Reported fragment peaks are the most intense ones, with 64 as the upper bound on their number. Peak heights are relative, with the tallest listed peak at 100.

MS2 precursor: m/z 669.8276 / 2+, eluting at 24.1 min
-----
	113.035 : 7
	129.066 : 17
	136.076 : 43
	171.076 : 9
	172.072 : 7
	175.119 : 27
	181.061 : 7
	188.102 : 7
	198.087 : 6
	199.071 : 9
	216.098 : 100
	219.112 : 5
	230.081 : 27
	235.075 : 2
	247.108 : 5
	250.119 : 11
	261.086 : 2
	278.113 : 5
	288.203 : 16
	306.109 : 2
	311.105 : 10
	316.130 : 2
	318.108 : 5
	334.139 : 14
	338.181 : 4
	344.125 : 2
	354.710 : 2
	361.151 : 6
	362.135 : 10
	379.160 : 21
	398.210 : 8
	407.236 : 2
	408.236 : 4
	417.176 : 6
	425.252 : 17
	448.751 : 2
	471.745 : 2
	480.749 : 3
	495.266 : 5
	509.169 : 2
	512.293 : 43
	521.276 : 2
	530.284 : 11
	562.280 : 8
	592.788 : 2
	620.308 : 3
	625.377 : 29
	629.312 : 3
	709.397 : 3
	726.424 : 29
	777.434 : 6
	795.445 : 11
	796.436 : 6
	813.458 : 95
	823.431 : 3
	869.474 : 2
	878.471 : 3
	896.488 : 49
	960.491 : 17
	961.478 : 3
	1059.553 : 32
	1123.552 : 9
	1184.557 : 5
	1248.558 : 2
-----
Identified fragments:
m/z 175.119: y1 +R
m/z 288.203: y2 +L
m/z 512.293: y4 +SH
m/z 625.377: y5 +L
m/z 726.424: y6 +T
m/z 813.458: y7 +S
m/z 407.236: y7++
m/z 960.491: y8 +M(ox)
m/z 480.749: y8++
m/z 1123.552: y9 +Y
m/z 562.280: y9++
m/z 216.098: b2 +TN
m/z 379.160: b3 +Y
m/z 408.236: y3-NH3
m/z 495.266: y4-NH3
m/z 709.397: y6-NH3
m/z 354.710: y6-H2O++
m/z 795.445: y7-H2O
m/z 796.436: y7-NH3
m/z 896.488: y8-CH4SO
m/z 448.751: y8-CH4SO++
m/z 471.745: y8-H2O++
m/z 1059.553: y9-CH4SO
m/z 530.284: y9-CH4SO++
m/z 198.087: b2-H2O
m/z 199.071: b2-NH3
m/z 361.151: b3-H2O
m/z 362.135: b3-NH3
m/z 509.169: b4-NH3
m/z 188.102: a2
m/z 235.075: int M(ox)S
m/z 250.119: int NY-CO
m/z 278.113: int NY
m/z 311.105: int YM(ox)
m/z 338.181: int LSH
m/z 136.076: imm. Y
Proposed sequence: TNYM(ox)STLSHLR
Posterior probability: 99%
Elemental formula: C56H91N17O19S
Calculated mass: 1337.6398 Da
Error: +0.6 ppm
Bonds covered: 8 of 10
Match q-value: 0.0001
Source protein: DNA-directed RNA polymerase subunit beta (PF1564, Q8U0M3)
Protein positions: 427-437
Observed mass: 1337.641 Da
Order not fixed by the main ion series: T1-N2, S8-H9

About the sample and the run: Sampled organism(s): Pyrococcus furiosus. Sample details: material: His-tag affinity eluate from cell lysate; genotype: His-tagged rpoD (RNA polymerase subunit D); treatment: pulldown bait: His-tagged RNA polymerase; time: 12 hours growth; medium: half-strength SME with yeast extract, peptone, pyruvate; setting: 95 °C, anaerobic. Digestion enzyme: trypsin. Recorded on Q Exactive HF.